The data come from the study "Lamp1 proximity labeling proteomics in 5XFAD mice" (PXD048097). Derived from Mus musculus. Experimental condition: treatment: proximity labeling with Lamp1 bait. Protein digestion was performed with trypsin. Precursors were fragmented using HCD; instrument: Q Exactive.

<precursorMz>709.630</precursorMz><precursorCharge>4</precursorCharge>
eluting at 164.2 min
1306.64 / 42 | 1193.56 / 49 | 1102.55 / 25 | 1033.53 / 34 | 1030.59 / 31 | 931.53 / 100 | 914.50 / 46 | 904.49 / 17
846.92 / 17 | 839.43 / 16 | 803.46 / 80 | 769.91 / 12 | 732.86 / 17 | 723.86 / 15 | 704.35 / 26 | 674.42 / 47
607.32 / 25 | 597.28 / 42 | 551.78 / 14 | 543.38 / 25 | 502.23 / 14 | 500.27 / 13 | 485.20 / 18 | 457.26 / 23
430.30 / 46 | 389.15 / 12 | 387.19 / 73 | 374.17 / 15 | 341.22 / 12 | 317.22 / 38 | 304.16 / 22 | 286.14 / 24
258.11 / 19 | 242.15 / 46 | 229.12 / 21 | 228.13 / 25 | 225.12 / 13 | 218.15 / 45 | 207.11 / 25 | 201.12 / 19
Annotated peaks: y2-NH3+ = 201.12 | y2+ = 218.15 | b2-NH3+ = 225.12 | int QV = 228.13 | int VE = 229.12 | b2+ = 242.15 | int QE = 258.11 | int GLD = 286.14 | b5++ = 304.16 | y3+ = 317.22 | b3+ = 341.22 | int EMI = 374.17 | int TGLD = 387.19 | int QEM = 389.15 | y4+ = 430.30 | y8-H2O++ = 457.26 | int QEMI = 502.23 | y5+ = 543.38 | b10++ = 597.28 | b5+ = 607.32 | y6+ = 674.42 | b12++ = 704.35 | b13-H2O++ = 723.86 | b13++ = 732.86 | y7+ = 803.46 | b15++ = 846.92 | b8+ = 904.49 | y8-NH3+ = 914.50 | y8+ = 931.53 | y9+ = 1030.59 | b9+ = 1033.53 | b10+ = 1193.56 | b11+ = 1306.64
Possible identities:
1. LQVEHPVTEC[Carbamidomethyl]ITGLDLVQEMILVAK (confidence 99%)
Modified residues: carbamidomethylation on C10; Formula: C125H211N31O39S2; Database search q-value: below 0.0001; From protein: Propionyl-CoA carboxylase alpha chain, mitochondrial (Pcca, Q91ZA3); Neutral mass: 2834.491 Da; Residues whose order the peaks leave open: L1-Q2, E4-H5, P6-T8, L14-D15, A24-K25